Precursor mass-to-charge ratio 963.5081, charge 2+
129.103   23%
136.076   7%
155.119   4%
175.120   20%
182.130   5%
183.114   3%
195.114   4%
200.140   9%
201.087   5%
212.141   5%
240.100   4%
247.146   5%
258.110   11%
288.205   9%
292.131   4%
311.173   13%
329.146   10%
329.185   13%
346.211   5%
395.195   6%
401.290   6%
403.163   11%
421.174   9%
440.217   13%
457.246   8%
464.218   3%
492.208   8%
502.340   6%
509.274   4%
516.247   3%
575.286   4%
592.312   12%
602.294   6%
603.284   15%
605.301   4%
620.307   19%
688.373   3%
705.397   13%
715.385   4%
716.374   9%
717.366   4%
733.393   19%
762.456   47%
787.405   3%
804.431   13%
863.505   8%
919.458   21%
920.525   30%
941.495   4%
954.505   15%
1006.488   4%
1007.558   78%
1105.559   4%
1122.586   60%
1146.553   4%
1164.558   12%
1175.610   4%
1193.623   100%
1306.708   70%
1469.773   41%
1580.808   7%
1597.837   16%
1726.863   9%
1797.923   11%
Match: KAEQYLADSGTPYTIIR - 99%
Mods: none
Formula: C86H136N22O28
Explained intensity: 89%
Bond coverage: 15 of 16
Precursor neutral mass: 1925.002 Da
Residues whose order the peaks leave open: P12-Y13
What each peak is:
175.12 y1
288.21 y2
401.29 y3
502.34 y4
762.46 y6
863.51 y7
920.53 y8
1007.56 y9
1122.59 y10
1193.62 y11
1306.71 y12
1469.77 y13
1597.84 y14
1726.86 y15
1797.92 y16
200.14 b2
329.19 b3
457.25 b4
620.31 b5
733.39 b6
804.43 b7
919.46 b8
1006.49 b9
1164.56 b11
1105.56 y10-NH3
1175.61 y11-H2O
1580.81 y14-NH3
182.13 b2-H2O
183.11 b2-NH3
311.17 b3-H2O
440.22 b4-NH3
602.29 b5-H2O
603.28 b5-NH3
715.39 b6-H2O
787.41 b7-NH3
1146.55 b11-H2O
592.31 a5
705.40 a6
954.51 precursor-H2O++
201.09 internal-AE
240.10 internal-EQ-H2O
258.11 internal-EQ
292.13 internal-QY
329.15 internal-AEQ
403.16 internal-EQY-H2O
421.17 internal-EQY
136.08 immonium Y

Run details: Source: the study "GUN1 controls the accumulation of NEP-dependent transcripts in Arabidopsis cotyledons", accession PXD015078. Source species: Arabidopsis thaliana. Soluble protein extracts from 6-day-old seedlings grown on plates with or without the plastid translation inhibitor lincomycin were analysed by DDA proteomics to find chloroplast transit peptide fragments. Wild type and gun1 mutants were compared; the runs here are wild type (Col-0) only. Sample conditions: strain: Col-0; genotype: wild type; material: seedlings (cotyledons); treatment: lincomycin; time: 6 days after sowing; extract: soluble protein fraction. The proteins were cleaved with trypsin. Measured on Q Exactive.